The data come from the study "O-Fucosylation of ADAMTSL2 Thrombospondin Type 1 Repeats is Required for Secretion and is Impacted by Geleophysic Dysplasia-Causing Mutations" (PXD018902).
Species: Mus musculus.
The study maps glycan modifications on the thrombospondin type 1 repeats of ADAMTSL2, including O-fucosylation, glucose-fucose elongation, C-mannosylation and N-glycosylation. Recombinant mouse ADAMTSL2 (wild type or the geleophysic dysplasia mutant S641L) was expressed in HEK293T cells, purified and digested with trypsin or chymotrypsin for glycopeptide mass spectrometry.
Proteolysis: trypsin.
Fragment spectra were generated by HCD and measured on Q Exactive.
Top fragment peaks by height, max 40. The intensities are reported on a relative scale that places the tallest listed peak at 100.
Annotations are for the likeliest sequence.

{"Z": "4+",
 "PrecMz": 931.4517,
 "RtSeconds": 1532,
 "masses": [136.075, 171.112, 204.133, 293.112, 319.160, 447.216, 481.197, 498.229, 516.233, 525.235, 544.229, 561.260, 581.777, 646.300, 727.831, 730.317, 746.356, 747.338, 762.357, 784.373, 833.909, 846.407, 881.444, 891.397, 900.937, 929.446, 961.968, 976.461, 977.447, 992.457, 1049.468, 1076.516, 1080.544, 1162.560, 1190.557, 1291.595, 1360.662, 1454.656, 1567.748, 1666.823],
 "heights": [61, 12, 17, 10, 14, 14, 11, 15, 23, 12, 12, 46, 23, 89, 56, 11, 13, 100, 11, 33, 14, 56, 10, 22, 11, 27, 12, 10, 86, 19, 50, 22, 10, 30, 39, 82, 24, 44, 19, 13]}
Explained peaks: 204.13 (y2 +GK), 319.16 (y3 +N(deam)), 447.22 (y4 +Q), 561.26 (y5 +N), 747.34 (y6 +W), 846.41 (y7 +V), 977.45 (y8 +M), 1076.52 (y9 +V), 1190.56 (y10 +N), 1360.66 (y12 +GL), 900.94 (y16²⁺), 929.45 (y17²⁺ +G), 762.36 (b6), 891.40 (b7 +E), 1049.47 (b9 +TG), 525.24 (b9²⁺), 1162.56 (b10 +I), 581.78 (b10²⁺), 1291.60 (b11 +E), 646.30 (b11²⁺), 1454.66 (b12 +Y), 727.83 (b12²⁺), 1567.75 (b13 +I), 784.37 (b13²⁺), 833.91 (b14²⁺ +V), 961.97 (b17²⁺ +AQG), 544.23 (y5-NH3), 730.32 (y6-NH3), 516.23 (b9-H2O²⁺), 171.11 (internal GI), 293.11 (internal YE), 498.23 (internal PTNQG), 136.08 (immonium Y)
Suggested sequence: RPMDVYETGIEYIVAQGPTNQGLNVMVWNQN(deam)GK (99%)
Mods: deamidation on N31; Share of listed intensity explained: 93%; Taxon: Mus musculus; Precursor neutral mass: 3721.778 Da; Stretches of unproven order: R1-Y6, T8-G9, A15-Q16, P18-Q21, G22-L23, G32-K33